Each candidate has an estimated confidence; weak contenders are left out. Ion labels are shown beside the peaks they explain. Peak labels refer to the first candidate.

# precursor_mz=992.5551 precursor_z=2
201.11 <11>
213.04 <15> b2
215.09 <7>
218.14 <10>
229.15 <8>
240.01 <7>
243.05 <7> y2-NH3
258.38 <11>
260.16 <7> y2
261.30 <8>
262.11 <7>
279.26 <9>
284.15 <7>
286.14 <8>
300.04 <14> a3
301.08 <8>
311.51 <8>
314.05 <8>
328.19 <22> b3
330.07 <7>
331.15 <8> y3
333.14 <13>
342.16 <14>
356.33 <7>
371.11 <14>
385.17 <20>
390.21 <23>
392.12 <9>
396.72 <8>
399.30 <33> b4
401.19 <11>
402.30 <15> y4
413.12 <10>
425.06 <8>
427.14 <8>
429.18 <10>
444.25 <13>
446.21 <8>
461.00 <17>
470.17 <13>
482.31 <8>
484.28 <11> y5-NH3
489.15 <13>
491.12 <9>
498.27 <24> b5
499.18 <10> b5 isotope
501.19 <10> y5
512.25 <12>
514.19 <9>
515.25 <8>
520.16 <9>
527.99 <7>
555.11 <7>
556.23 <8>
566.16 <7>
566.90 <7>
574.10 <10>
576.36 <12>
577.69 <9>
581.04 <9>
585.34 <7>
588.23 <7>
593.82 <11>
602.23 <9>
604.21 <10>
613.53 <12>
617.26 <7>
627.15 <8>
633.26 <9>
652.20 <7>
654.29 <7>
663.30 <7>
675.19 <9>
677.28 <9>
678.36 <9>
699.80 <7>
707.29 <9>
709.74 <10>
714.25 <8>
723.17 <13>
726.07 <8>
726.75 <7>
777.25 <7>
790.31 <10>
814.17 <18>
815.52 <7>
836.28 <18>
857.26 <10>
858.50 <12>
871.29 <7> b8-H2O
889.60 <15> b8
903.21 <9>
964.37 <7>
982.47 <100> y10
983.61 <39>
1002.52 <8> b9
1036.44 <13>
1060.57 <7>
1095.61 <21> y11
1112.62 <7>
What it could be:
1. VLDAVLDYLPAPTDVAAIK, secure
Mods: none; Elemental formula: C92H150N20O28; Calculated mass: 1983.0928 Da; Error: +1.4 ppm; Intensity explained: 29%; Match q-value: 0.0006; From protein: Elongation factor G (fusA, P80868); Precursor neutral mass: 1983.096 Da; Specificity: one end was not made by the enzyme; Order not shown by the fragments: V1-L2, L6-Y8, P10-D14, I18-K19

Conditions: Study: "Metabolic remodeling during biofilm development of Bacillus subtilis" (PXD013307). Sample origin: Bacillus subtilis subsp. subtilis NCIB 3610 = ATCC 6051 = DSM 10. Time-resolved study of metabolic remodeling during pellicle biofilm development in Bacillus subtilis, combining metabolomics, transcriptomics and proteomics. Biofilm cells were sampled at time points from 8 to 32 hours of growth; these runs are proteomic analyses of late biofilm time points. Experimental condition: strain: NCIB 3610; material: pellicle biofilm cells; time: 28 h. The peptides come from proteins digested with trypsin. Fragmentation used: HCD. Fragment masses are of low resolution, good to about 0.5 m/z.